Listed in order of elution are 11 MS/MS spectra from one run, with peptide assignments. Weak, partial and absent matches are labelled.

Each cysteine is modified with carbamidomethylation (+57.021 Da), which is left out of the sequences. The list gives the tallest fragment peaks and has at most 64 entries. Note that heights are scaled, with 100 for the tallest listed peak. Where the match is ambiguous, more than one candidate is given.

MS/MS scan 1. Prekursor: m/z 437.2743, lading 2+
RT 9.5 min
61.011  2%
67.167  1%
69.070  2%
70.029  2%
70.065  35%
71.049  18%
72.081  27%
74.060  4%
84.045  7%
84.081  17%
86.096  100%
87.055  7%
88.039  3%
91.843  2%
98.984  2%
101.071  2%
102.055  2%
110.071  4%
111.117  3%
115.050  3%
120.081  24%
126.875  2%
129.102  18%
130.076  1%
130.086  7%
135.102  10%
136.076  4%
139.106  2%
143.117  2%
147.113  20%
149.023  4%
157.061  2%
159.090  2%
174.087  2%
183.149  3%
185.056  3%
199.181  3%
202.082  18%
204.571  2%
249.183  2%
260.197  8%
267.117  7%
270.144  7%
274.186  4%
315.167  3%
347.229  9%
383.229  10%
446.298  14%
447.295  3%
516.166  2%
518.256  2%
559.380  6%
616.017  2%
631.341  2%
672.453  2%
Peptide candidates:
1. SNLIVSLK [50%]
2. SNLLVSLK [50%]
The sequence fits with Ile and with Leu.
Annotation (first sequence):
immonium V 72.081
immonium K-17 84.081
immonium L/I 86.096
immonium N 87.055
y1-18 129.102
y1-17 130.086
y1 147.113
a2 174.087
b2-17 185.056
b2 202.082
y2 260.197
b3 315.167
y3 347.229
y4 446.298
y5 559.380

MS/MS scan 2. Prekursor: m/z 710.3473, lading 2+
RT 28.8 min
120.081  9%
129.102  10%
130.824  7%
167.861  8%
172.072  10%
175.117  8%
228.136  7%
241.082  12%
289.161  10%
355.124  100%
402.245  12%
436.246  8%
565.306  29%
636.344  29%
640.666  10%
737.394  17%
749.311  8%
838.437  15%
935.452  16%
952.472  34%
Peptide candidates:
1. (pyro)-QENLNTTAYINR [99%]
Calculated monoisotopic mass: 1418.6790 Da
Precursor mass error: +0.7 ppm
Matched intensity: 80%
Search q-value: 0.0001
Annotation:
y1 175.117
int. NL 228.136
b2 241.082
y2 289.161
b3 355.124
y3 402.245
y4 565.306
y5 636.344
y6 737.394
y7 838.437
y8-17 935.452
y8 952.472

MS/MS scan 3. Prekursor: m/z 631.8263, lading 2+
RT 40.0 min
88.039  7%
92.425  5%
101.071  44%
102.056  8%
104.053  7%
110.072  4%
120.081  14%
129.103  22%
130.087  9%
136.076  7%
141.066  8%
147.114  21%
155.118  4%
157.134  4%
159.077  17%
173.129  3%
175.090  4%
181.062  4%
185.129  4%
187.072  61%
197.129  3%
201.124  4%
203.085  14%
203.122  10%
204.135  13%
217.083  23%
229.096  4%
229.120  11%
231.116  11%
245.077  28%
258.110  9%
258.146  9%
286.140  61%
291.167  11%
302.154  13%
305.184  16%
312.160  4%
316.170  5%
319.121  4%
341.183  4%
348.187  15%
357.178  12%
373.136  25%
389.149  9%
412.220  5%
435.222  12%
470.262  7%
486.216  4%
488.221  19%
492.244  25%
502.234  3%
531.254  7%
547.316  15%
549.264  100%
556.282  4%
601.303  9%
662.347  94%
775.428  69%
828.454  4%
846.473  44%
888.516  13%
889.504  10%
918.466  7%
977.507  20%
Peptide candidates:
1. GEVMAILGGSGSGK [99%]
Calculated monoisotopic mass: 1261.6336 Da
Precursor mass error: +3.5 ppm
Matched intensity: 70%
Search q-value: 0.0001
Annotation:
immonium E 102.056
immonium M 104.053
y1-18 129.103
y1-17 130.087
y1 147.114
int. AI-28 157.134
a2 159.077
int. MA-28 175.090
int. AI 185.129
b2 187.072
int. EV-28 201.124
int. MA 203.085
int. VM-28 203.122
y2 204.135
int. EV 229.120
int. VM 231.116
a3 258.146
b3 286.140
y3 291.167
int. VMA 302.154
int. MAI 316.170
y4 348.187
y5 435.222
b5 488.221
y6 492.244
y7-18 531.254
y7 549.264
b6 601.303
y8 662.347
y9 775.428
y10-18 828.454
y10 846.473
y11 977.507

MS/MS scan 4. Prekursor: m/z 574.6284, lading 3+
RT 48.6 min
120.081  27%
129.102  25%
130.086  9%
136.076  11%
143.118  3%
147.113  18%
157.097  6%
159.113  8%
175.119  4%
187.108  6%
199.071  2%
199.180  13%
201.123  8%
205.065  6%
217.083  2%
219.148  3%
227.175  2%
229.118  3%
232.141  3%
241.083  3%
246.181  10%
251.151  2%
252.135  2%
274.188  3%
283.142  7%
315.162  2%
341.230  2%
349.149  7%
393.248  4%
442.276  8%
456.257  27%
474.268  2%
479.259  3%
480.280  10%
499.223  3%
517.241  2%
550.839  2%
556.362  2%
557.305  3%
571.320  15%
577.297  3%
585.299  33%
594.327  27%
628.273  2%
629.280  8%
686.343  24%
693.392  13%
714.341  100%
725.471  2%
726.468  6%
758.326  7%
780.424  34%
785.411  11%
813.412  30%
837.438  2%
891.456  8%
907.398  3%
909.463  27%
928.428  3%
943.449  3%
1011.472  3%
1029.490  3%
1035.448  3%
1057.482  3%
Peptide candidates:
1. RLADEEVESVNSFVK [99%]
Calculated monoisotopic mass: 1720.8632 Da
Precursor mass error: +0.1 ppm
Matched intensity: 76%
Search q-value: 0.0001
Annotation:
immonium F 120.081
y1-18 129.102
y1-17 130.086
y1 147.113
int. SV-28 159.113
int. SV 187.108
int. ES-18 199.071
int. EV-28 201.123
int. ES 217.083
int. EV 229.118
y2 246.181
b3 341.230
int. NSF 349.149
y3 393.248
b4 456.257
y4 480.280
a5 557.305
y5-17 577.297
b5 585.299
y5 594.327
a6 686.343
y6 693.392
b6 714.341
y7 780.424
a7 785.411
b7 813.412
y8-18 891.456
y8 909.463
b9-18 1011.472
b9 1029.490

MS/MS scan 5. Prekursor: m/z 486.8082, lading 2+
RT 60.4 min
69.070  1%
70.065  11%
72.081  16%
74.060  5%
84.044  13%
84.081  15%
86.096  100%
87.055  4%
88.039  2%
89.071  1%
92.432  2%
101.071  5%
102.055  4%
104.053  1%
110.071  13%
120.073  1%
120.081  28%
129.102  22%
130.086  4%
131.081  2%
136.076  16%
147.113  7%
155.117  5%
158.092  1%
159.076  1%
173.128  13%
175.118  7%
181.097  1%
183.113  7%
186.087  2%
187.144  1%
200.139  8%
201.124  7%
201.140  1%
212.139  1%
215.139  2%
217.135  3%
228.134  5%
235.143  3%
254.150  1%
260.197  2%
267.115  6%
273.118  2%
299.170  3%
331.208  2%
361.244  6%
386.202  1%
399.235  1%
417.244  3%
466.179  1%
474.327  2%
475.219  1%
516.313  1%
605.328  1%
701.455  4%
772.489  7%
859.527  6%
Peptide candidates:
1. ISANLLTLK [50%]
2. LSANLLTLK [50%]
The sequence fits with Ile and with Leu.
Annotation (first sequence):
immonium T 74.060
immonium K-17 84.081
immonium L/I 86.096
immonium N 87.055
y1-18 129.102
y1-17 130.086
int. SA-28 131.081
y1 147.113
int. AN-28 158.092
int. SA 159.076
a2 173.128
b2-18 183.113
int. AN 186.087
int. LT-28 187.144
int. NL-28 200.139
b2 201.124
int. LT 215.139
int. NL 228.134
b3-18 254.150
y2 260.197
int. SAN 273.118
int. ANL 299.170
y3 361.244
b4 386.202
y4 474.327
y6 701.455
y7 772.489
y8 859.527

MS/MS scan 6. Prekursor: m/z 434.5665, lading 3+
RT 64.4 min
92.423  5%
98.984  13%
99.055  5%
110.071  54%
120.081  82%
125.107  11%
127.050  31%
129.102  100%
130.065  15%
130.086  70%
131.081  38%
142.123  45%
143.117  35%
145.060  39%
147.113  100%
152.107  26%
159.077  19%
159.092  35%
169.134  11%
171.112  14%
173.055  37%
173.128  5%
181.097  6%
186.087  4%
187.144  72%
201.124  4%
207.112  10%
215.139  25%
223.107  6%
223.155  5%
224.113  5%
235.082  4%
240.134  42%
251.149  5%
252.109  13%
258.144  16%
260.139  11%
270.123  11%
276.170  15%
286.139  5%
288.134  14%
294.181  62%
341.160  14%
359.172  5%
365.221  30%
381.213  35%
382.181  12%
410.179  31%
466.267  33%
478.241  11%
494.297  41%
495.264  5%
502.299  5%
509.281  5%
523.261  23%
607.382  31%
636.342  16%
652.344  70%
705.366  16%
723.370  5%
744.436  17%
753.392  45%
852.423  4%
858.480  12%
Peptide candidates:
1. DGLSANHILSFK [99%]
Calculated monoisotopic mass: 1300.6776 Da
Precursor mass error: +0.1 ppm
Matched intensity: 47%
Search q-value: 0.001
From protein: Homoserine dehydrogenase (hom, P56429)
Protein positions: 140-151
Annotation:
immonium H 110.071
immonium F 120.081
y1-18 129.102
y1-17 130.086
a2 145.060
y1 147.113
b2 173.055
a3 258.144
y2-18 276.170
b3 286.139
y2 294.181
y3 381.213
int. SANH 410.179
y4 494.297
y5 607.382
y6 744.436
y7 858.480
Likely also present: LTWTAFK (2+, m/z 433.74): b2 215.139, y3 365.221, y4 466.267, y5 652.344, y6 753.392

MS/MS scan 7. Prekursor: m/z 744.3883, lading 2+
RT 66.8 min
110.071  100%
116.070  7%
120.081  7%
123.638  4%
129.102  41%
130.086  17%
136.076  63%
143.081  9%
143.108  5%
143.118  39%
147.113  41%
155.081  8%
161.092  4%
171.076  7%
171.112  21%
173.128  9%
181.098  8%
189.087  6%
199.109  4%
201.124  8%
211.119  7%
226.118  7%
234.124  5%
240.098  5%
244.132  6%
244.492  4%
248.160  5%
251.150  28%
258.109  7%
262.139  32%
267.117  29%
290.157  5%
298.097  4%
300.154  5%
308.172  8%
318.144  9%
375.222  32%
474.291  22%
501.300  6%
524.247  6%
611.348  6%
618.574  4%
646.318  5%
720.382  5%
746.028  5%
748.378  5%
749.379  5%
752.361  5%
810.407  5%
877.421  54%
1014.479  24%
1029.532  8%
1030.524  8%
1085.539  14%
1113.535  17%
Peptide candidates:
1. ARFEMIEHVLDK [99%]
Calculated monoisotopic mass: 1486.7602 Da
Precursor mass error: +1.2 ppm
Matched intensity: 49%
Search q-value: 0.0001
Annotation:
immonium H 110.071
immonium F 120.081
y1-18 129.102
y1-17 130.086
y1 147.113
b2-17 211.119
y2-18 244.132
y2 262.139
y3 375.222
y4 474.291
y5 611.348
a6 720.382
b6 748.378
b7 877.421
b8 1014.479

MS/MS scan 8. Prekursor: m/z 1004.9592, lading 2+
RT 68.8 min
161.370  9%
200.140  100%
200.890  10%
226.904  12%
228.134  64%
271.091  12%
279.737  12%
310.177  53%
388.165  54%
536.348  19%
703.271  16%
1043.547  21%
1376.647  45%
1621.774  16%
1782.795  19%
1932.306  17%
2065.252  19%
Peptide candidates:
1. NICSSASSCFSGSQLIYK [90%]
Calculated monoisotopic mass: 2007.9030 Da
Precursor mass error: +0.4 ppm
Matched intensity: 74%
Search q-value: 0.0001
Annotation:
a2 200.140
b2 228.134
y2 310.177
b3 388.165
y4 536.348
b7-17 703.271
y12 1376.647
y15 1621.774

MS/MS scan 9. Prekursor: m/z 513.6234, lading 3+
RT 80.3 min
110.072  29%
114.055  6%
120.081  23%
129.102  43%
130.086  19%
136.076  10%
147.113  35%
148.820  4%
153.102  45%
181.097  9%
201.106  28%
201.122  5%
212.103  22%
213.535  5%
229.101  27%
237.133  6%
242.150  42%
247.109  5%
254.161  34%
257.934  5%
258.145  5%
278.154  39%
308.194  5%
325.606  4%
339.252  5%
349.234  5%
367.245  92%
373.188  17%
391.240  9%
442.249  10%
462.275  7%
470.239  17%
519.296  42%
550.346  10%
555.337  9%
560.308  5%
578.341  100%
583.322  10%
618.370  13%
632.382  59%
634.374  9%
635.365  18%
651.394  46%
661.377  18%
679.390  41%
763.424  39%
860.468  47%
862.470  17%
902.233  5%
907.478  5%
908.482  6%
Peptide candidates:
1. RPIPNTPMLGALMK [99%]
Calculated monoisotopic mass: 1537.8473 Da
Precursor mass error: +0.7 ppm
Matched intensity: 75%
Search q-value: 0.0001
Annotation:
y1-18 129.102
y1-17 130.086
y1 147.113
int. PM-28 201.106
int. PN 212.103
int. PM 229.101
b2-17 237.133
int. LGA 242.150
b2 254.161
y2 278.154
a3 339.252
b3-18 349.234
b3 367.245
int. MLGA 373.188
y3 391.240
y4 462.275
y5 519.296
a5 550.346
b5 578.341
y6 632.382
a6 651.394
b6-18 661.377
b6 679.390
y7 763.424
y8 860.468
b8 907.478

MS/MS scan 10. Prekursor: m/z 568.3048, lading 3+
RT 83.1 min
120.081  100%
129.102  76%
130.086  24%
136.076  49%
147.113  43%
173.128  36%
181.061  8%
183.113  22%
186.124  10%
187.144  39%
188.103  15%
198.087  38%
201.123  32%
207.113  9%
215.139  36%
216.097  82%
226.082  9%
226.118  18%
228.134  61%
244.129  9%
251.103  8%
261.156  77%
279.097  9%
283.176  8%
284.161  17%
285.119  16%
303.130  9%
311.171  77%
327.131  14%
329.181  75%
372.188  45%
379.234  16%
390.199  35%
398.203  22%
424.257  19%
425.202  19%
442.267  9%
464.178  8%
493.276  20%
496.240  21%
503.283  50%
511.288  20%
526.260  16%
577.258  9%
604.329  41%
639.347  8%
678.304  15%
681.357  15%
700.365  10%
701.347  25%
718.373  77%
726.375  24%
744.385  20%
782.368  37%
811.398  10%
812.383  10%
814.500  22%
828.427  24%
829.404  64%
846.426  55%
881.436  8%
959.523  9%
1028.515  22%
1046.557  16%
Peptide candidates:
1. INTISQSLQNTLENK [99%]
Calculated monoisotopic mass: 1701.8897 Da
Precursor mass error: +1.7 ppm
Matched intensity: 71%
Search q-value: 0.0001
From protein: Hop family outer membrane protein HopA (hopA, A0AAE7P718)
Protein positions: 129-143
Annotation:
y1-18 129.102
y1-17 130.086
y1 147.113
int. IS-28 173.128
int. IS-18 183.113
int. TI-28 187.144
int. NT-28 188.103
int. NT-18 198.087
int. IS 201.123
int. TI 215.139
int. NT 216.097
b2 228.134
y2-17 244.129
y2 261.156
int. SQS-18 285.119
int. SQS 303.130
b3-18 311.171
b3 329.181
y3-18 372.188
y3 390.199
b4-18 424.257
b4 442.267
y4 503.283
b5-18 511.288
y5 604.329
b6-18 639.347
y6-18 700.365
y6-17 701.347
y6 718.373
b7-18 726.375
b7 744.385
y7-18 828.427
y7-17 829.404
y7 846.426
y8 959.523
y9 1046.557
Likely also present: YDANITFVSQAAYDK (3+, m/z 569.27): b2 279.097, y3 425.202, b4 464.178, y4 496.240, b5 577.258, y7 782.368, y8 881.436

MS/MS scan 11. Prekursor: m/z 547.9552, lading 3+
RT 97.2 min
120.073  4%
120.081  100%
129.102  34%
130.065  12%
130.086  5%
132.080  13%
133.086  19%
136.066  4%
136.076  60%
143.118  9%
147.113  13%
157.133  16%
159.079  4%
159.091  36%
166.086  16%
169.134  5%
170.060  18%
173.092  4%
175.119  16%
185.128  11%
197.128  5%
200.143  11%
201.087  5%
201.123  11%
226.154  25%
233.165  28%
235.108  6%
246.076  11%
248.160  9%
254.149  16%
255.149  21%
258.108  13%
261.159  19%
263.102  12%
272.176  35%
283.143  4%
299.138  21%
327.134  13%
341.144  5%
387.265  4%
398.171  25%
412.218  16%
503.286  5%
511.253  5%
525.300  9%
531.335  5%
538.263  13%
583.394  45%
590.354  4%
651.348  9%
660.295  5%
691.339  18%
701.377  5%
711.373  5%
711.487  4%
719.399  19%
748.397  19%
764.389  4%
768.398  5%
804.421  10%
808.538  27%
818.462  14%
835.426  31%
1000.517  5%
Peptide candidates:
1. YYAINQAVEQTLTK [99%]
Calculated monoisotopic mass: 1640.8410 Da
Precursor mass error: +1.7 ppm
Matched intensity: 23%
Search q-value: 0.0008
Annotation:
y1-18 129.102
y1-17 130.086
immonium Y 136.076
y1 147.113
y2 248.160
a2 299.138
b2 327.134
b3 398.171
b4 511.253
y5 590.354
y6-18 701.377
y6 719.399
y7 818.462

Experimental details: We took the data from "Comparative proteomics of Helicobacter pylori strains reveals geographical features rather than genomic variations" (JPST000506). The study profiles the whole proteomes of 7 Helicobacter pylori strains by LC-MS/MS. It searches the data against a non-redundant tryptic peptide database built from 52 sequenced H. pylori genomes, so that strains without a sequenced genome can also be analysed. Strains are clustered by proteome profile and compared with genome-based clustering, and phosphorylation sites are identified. Experimental condition: organism: Helicobacter pylori. For digestion, trypsin was used.